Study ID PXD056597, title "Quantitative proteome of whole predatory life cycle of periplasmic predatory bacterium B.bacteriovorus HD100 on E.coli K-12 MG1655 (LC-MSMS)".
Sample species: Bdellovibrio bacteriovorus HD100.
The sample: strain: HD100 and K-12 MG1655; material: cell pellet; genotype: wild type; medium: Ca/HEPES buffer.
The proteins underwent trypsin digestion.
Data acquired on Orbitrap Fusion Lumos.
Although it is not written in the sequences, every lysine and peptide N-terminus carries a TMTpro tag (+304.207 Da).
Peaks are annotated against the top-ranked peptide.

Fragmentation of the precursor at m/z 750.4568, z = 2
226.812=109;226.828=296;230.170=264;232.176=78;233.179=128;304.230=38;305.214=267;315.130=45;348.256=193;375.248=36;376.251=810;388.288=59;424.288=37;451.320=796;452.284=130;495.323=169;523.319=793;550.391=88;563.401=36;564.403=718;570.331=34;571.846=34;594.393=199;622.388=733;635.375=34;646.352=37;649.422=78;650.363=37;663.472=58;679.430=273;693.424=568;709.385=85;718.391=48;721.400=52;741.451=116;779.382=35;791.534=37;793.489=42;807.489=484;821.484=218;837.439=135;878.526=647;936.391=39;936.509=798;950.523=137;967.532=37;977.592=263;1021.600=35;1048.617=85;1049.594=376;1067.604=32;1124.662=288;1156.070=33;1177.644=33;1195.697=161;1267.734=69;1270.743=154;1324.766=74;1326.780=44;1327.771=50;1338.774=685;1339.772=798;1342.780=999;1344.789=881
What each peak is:
  451.320 y1 +K
  564.403 y2 +I
  679.430 y3 +D
  807.489 y5 +GA
  878.526 y6 +A
  977.592 y7 +V
  1124.662 y8 +F
  376.251 b1 +A
  523.319 b2 +F
  622.388 b3 +V
  693.424 b4 +A
  821.484 b6 +GA
  936.509 b7 +D
  1049.594 b8 +I
  348.256 a1
  495.323 a2
  594.393 a3
  793.489 a6
  1021.600 a8
  741.451 precursor-H2O^2
  315.130 int AGAD
  305.214 cleaved tag
Suggested sequence: AFVAGADIK
Conf.: secure
Elemental formula: C57[13C]14H116N12[15N]4O18
Calculated mass: 1498.9005 Da
Cleavages seen: 7 of 8
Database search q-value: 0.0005
Source protein: Uncharacterized protein (Bd1852, Q6MLZ9)
Neutral mass: 1498.899 Da
Residues whose order the peaks leave open: G5-A6